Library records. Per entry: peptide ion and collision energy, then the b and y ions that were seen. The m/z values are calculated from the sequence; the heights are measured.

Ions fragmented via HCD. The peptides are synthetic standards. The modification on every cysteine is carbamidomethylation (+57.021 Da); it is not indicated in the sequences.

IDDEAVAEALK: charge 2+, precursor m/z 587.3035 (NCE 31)
```text
229.118 / 67 b2
331.234 / 13 y3
344.145 / 31 b3
473.188 / 7 b4
531.314 / 34 y5
544.225 / 10 b5
630.382 / 38 y6
701.419 / 44 y7
830.462 / 27 y8
843.373 / 14 b8
945.489 / 87 y9
1060.516 / 100 y10
```

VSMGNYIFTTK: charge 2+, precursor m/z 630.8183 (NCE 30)
```text
147.113 / 41 y1
187.108 / 42 b2
248.160 / 18 y2
349.208 / 25 y3
496.277 / 42 y4
537.768 / 8 y9++
581.284 / 4 y10++
609.361 / 32 y5
772.424 / 24 y6
886.467 / 22 y7
943.488 / 100 y8
1074.529 / 51 y9
1161.561 / 48 y10
```

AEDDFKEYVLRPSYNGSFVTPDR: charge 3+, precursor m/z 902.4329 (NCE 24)
```text
201.087 / 13 b2
431.141 / 13 b4
578.209 / 20 b5
706.304 / 7 b6
748.368 / 73 y13++
804.910 / 47 y14++
835.347 / 20 b7
854.444 / 47 y15++
935.976 / 73 y16++
998.410 / 13 b8
1000.497 / 100 y17++
1064.545 / 47 y18++
1097.479 / 13 b9
1138.079 / 20 y19++
1210.563 / 20 b10
1253.106 / 13 y21++
```

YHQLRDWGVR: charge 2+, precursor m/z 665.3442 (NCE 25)
```text
175.119 / 15 y1
301.130 / 9 b2
429.188 / 2 b3
515.283 / 2 y8++
517.288 / 100 y4
578.288 / 4 b9++
583.812 / 3 y9++
632.315 / 4 y5
698.373 / 2 b5
813.400 / 97 b6
1155.569 / 11 b9
```

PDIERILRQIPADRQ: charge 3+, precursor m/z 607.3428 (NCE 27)
```text
147.076 / 19 y1
213.087 / 12 b2
293.651 / 8 y5++
303.178 / 62 y2
455.214 / 4 b4
492.273 / 4 y8++
497.296 / 31 b8++
561.325 / 12 b9++
586.294 / 62 y5
605.357 / 8 y10++
617.867 / 23 b10++
683.407 / 8 y11++
699.378 / 12 y6
701.912 / 8 b12++
759.425 / 100 b13++
827.437 / 15 y7
837.483 / 4 b7
```

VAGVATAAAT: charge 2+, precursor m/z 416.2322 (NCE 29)
```text
120.066 / 100 y1
171.113 / 39 b2
191.103 / 26 y2
228.134 / 29 b3
262.140 / 1 y3
327.203 / 7 b4
398.240 / 7 b5
499.287 / 6 b6
505.262 / 1 y6
570.325 / 24 b7
641.362 / 10 b8
712.399 / 1 b9
```

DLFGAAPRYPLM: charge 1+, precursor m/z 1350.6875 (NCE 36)
```text
229.118 / 4 b2
263.142 / 3 y2
360.195 / 22 y3
376.187 / 3 b3
433.208 / 10 b4
504.245 / 17 b5
523.258 / 23 y4
575.282 / 18 b6
672.335 / 2 b7
679.360 / 2 y5
776.412 / 34 y6
828.436 / 38 b8
847.449 / 10 y7
918.487 / 5 y8
975.508 / 6 y9
991.500 / 16 b9
1122.576 / 5 y10
1201.636 / 8 b11
1235.661 / 100 y11
```

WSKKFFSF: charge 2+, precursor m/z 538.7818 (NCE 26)
```text
166.086 / 100 y1
253.118 / 97 y2
400.187 / 15 y3
402.214 / 25 b3
412.726 / 14 b6++
456.242 / 61 b7++
547.255 / 8 y4
675.350 / 20 y5
677.377 / 24 b5
824.445 / 68 b6
911.477 / 32 b7
```

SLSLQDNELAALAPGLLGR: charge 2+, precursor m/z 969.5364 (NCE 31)
```text
175.119 / 9 y1
201.123 / 17 b2
232.140 / 9 y2
288.155 / 13 b3
345.224 / 8 y3
401.239 / 2 b4
515.330 / 5 y5
529.298 / 3 b5
612.383 / 100 y6
644.325 / 4 b6
683.420 / 61 y7
796.504 / 33 y8
867.541 / 42 y9
887.411 / 4 b8
938.578 / 47 y10
1000.495 / 3 b9
1051.662 / 33 y11
1142.569 / 2 b11
1180.705 / 13 y12
1294.748 / 13 y13
1409.775 / 22 y14
1537.833 / 10 y15
```

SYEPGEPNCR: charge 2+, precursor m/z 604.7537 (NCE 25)
```text
251.103 / 40 b2
380.145 / 19 b3
415.185 / 100 y7++
479.706 / 7 y8++
546.245 / 39 y4
663.262 / 5 b6
675.288 / 2 y5
732.309 / 6 y6
829.362 / 90 y7
958.405 / 9 y8
```

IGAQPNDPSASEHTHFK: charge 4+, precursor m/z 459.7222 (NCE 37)
```text
147.113 / 56 y1
171.113 / 100 b2
242.150 / 64 b3
294.181 / 66 y2
335.177 / 13 y5++
370.208 / 66 b4
380.853 / 7 y10+++
399.698 / 6 y6++
431.240 / 53 y3
443.214 / 29 y7++
467.261 / 7 b5
478.733 / 32 y8++
522.249 / 39 y9++
532.288 / 43 y4
570.775 / 54 y10++
628.289 / 4 y11++
669.347 / 37 y5
696.331 / 4 b7
798.389 / 16 y6
885.421 / 42 y7
956.458 / 33 y8
1043.490 / 40 y9
1140.543 / 8 y10
```

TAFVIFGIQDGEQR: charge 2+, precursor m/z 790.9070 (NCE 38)
```text
173.092 / 46 b2
175.119 / 20 y1
303.178 / 30 y2
320.160 / 100 b3
419.229 / 24 b4
432.220 / 3 y3
489.242 / 93 y4
532.313 / 2 b5
604.269 / 19 y5
732.327 / 18 y6
845.411 / 9 y7
902.433 / 55 y8
1049.501 / 68 y9
1162.585 / 40 y10
1261.654 / 11 y11
1408.722 / 1 y12
```

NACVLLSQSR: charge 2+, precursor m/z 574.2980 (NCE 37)
```text
175.119 / 25 y1
186.087 / 22 b2
262.151 / 9 y2
346.118 / 34 b3
390.210 / 6 y3
445.186 / 8 b4
477.242 / 41 y4
590.326 / 53 y5
703.410 / 100 y6
802.478 / 51 y7
962.509 / 44 y8
```

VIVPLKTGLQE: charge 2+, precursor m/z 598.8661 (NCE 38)
```text
148.060 / 6 y1
213.160 / 100 b2
276.119 / 5 y2
312.228 / 4 b3
443.256 / 18 y8++
547.272 / 5 y5
675.367 / 18 y6
788.451 / 9 y7
885.504 / 34 y8
984.572 / 6 y9
```